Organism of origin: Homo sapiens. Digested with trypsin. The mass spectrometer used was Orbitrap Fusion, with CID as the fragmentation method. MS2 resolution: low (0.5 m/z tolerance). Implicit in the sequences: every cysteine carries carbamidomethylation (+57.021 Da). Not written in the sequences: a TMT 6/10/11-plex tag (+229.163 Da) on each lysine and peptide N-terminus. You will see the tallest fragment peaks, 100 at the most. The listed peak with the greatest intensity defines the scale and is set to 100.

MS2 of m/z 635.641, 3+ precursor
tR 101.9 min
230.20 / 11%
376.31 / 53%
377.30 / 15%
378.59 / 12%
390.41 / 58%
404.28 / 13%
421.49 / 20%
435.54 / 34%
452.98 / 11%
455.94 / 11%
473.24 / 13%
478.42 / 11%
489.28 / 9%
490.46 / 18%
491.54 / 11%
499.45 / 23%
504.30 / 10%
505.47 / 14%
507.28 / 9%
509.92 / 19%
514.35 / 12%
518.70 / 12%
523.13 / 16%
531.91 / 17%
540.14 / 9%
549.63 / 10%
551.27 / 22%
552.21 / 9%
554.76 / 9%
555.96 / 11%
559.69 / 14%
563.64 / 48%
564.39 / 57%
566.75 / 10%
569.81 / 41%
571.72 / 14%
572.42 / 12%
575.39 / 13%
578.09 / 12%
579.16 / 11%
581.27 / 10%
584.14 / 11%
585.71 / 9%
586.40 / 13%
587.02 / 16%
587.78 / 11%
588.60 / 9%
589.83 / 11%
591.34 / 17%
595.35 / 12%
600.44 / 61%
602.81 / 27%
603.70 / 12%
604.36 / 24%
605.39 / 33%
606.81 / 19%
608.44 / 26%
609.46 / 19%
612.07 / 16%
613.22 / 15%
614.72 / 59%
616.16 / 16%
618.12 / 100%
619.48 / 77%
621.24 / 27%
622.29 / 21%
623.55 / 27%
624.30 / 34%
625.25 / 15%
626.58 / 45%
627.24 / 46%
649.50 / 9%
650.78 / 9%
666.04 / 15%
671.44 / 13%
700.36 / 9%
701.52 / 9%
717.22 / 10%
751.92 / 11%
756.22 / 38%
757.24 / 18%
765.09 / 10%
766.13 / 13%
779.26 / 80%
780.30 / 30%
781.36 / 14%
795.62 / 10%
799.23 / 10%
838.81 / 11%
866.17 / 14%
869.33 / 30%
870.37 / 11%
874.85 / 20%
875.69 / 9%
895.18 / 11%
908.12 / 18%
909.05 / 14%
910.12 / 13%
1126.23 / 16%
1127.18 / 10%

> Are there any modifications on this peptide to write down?
Yes (oxidation on M1).

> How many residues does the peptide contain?
Length: 14 residues.

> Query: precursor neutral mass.
The neutral mass is 1903.901 Da, from (m/z − 1.00728) × 3.

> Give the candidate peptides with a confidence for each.
M(ox)YTDIQEPMFSAAR, confident

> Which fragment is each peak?
y7²⁺ 390.41
y4 404.28
y9²⁺ 518.70
b2 540.14
y5 551.27
y5 isotope 552.21
b7²⁺ 563.64
y10²⁺ 575.39
b4 756.22
b4 isotope 757.24
y13²⁺ 765.09
y7 779.26
y7 isotope 780.30
b5 869.33
b5 isotope 870.37

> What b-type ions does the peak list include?
b2, b4, b5 and b7.

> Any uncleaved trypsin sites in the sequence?
It has none.

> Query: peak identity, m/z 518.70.
The signal at m/z 518.70 corresponds to y9²⁺, namely the last 9 residues (QEPMFSAAR), charge 2+.

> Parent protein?
Ubiquilin-4 (UBQLN4, Q9NRR5), residues 285 to 298.